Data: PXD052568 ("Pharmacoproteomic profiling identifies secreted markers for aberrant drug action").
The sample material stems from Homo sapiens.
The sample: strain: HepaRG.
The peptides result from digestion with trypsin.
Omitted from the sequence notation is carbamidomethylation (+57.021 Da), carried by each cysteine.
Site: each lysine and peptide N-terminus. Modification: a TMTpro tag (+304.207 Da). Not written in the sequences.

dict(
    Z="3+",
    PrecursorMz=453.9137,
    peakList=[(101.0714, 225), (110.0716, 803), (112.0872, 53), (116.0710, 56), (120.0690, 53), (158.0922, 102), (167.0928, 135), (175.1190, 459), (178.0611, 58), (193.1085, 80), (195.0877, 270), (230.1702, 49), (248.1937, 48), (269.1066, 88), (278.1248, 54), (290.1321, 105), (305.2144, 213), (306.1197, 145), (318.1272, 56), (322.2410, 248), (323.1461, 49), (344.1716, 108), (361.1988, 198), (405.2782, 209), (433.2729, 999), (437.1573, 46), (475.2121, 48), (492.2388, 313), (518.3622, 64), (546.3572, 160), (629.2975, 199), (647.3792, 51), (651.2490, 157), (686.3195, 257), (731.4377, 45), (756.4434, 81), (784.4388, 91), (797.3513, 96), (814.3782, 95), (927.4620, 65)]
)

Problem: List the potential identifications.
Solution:
  QLQGHMWR, probability 99%

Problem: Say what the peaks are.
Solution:
101.07: immonium Q
110.07: immonium H
112.09: immonium R-NH3
158.09: y1-NH3
167.09: int. GH-CO
175.12: y1
195.09: int. GH
269.11: int. HM
290.13: int. MW-CO
305.21: whole tag
318.13: int. MW
323.15: int. QGH
344.17: y2-NH3
361.20: y2
405.28: a1
433.27: b1
475.21: y3-NH3
492.24: y3
518.36: a2
546.36: b2
629.30: y4
686.32: y5
731.44: b4
797.35: y6-NH3
814.38: y6
927.46: y7

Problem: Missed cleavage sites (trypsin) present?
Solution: No.

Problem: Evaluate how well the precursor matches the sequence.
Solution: Taking 453.9140 as the calculated m/z, the error equals -0.7 ppm.